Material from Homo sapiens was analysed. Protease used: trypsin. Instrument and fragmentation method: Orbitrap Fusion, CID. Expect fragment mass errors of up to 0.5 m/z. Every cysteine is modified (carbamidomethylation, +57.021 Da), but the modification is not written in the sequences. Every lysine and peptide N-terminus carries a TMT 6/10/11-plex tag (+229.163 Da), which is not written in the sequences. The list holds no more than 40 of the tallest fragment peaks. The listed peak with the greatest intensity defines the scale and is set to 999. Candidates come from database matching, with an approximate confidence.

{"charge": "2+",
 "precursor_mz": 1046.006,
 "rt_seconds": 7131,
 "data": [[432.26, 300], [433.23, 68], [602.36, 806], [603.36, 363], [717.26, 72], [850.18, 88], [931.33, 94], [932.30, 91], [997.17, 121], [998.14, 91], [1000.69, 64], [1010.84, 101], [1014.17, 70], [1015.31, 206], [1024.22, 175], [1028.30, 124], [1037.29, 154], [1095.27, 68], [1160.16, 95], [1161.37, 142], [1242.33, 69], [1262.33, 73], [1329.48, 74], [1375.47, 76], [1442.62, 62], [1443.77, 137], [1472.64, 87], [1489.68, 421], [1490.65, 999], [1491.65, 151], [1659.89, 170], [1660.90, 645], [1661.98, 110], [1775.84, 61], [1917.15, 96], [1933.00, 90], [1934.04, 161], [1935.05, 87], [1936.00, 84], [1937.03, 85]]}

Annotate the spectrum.
b2 = 432.26, b2 isotope = 433.23, y5 = 602.36, y5 isotope = 603.36, y6 = 717.26, b7 = 850.18, y8 = 931.33, parent-H2O++ = 1037.29, y13 = 1442.62, b12 = 1489.68, y15 = 1659.89, a15 = 1775.84

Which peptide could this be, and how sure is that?
SDGCGGSFYTLDSLNLR
P(correct): 99%

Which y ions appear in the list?
y5, y6, y8, y13 and y15.